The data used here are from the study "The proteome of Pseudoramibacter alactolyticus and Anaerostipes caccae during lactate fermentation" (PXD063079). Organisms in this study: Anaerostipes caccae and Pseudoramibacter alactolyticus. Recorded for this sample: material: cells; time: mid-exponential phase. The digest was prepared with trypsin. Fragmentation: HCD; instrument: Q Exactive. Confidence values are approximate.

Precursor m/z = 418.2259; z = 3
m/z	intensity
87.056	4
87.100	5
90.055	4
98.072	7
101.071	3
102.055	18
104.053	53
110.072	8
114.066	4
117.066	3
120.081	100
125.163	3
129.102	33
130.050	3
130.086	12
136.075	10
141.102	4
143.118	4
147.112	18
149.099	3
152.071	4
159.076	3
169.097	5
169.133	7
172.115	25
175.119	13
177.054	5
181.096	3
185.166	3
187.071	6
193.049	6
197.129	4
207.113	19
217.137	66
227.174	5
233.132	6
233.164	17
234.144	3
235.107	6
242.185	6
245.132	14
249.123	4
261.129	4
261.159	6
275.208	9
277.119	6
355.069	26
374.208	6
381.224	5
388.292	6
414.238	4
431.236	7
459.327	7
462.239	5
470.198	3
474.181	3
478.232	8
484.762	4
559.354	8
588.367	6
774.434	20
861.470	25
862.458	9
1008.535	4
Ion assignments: 102.055 imm(E), 104.053 imm(M), 120.081 imm(F), 129.102 y1-H2O+, 130.086 y1-NH3+, 147.112 y1+, 159.076 internal GE-CO, 187.071 internal GE, 207.113 internal FS-CO, 217.137 a2+, 233.164 internal LF-CO, 235.107 internal FS, 242.185 internal LK, 245.132 b2+, 261.159 internal LF, 275.208 y2+, 388.292 y3+, 431.236 y8++, 459.327 y4+, 588.367 y5+, 774.434 y7+, 861.470 y8+, 1008.535 y9+
Candidate: MLFSGEEALKK
P(correct): 99%
Theoretical neutral mass: 1251.6533 Da | Bond coverage: 8 of 10 | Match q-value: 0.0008 | Protein's organism: Anaerostipes caccae